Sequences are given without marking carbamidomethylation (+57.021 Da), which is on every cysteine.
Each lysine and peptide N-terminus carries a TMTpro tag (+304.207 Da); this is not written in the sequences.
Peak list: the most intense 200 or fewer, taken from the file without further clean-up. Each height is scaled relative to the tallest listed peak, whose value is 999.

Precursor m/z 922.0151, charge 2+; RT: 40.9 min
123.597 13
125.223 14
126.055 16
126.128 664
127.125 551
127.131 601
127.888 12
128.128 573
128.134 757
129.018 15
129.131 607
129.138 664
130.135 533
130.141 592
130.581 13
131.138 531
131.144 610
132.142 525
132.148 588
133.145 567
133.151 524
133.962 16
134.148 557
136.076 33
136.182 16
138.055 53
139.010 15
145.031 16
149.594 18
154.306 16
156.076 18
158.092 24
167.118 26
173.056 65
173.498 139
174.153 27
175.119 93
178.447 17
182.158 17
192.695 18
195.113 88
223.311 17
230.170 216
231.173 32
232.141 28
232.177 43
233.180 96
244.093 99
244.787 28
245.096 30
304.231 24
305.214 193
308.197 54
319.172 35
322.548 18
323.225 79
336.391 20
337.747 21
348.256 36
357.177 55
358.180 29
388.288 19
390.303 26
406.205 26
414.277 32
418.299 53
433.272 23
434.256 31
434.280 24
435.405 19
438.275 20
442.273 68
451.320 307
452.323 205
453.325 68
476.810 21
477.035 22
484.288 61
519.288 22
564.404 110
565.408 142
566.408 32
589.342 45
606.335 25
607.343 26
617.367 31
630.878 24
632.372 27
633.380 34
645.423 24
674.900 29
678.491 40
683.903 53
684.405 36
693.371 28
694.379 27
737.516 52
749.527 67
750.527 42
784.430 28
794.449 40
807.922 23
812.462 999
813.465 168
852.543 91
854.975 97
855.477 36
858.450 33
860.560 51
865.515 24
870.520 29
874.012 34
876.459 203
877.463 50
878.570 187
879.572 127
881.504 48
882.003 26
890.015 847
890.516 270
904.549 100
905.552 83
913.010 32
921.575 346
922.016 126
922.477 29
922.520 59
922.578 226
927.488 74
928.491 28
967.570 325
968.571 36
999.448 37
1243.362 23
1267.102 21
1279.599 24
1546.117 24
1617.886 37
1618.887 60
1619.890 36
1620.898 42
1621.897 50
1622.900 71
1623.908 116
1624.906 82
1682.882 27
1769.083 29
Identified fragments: 126.13: reporter; 127.13: reporter; 127.13: reporter; 128.13: reporter; 128.13: reporter; 129.13: reporter; 129.14: reporter; 130.14: reporter; 130.14: reporter; 131.14: reporter; 131.14: reporter; 132.14: reporter; 132.15: reporter; 133.15: reporter; 133.15: reporter; 134.15: reporter; 158.09: y1-NH3; 175.12: y1; 232.14: y2; 305.21: cleaved tag; 319.17: y3; 406.21: y4; 519.29: y5; 606.34: b5 2+; 632.37: y6; 737.52: b1; 812.46: y8-CH4SO; 813.47: y8-CH4SO M+1; 852.54: b2; 858.45: y8-H2O; 876.46: y8; 877.46: y8 M+1; 890.02: precursor-CH4SO 2+; 890.52: precursor-CH4SO 2+ M+1; 913.01: precursor-H2O 2+; 922.02: precursor 2+; 922.52: precursor 2+ M+1; 927.49: y9-CH4SO; 928.49: y9-CH4SO M+1; 967.57: b3; 968.57: b3 M+1
Possible identities:
1. KDDPM(+15.99)LLSSGR: highly likely, 90%
Mods: oxidation on M5
Elemental formula: C66[13C]14H137N17[15N]4O25S
Precursor error: -0.5 ppm
Bond coverage: 9 of 10
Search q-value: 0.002
Species: Rattus norvegicus
Residues the ladder does not order: P4-M5

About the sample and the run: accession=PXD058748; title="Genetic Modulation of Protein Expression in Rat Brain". organism=Rattus norvegicus. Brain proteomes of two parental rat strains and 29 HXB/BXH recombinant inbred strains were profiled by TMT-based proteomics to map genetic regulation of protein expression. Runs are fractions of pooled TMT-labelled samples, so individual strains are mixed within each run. Digested with trypsin. Acquired on Orbitrap Fusion with HCD.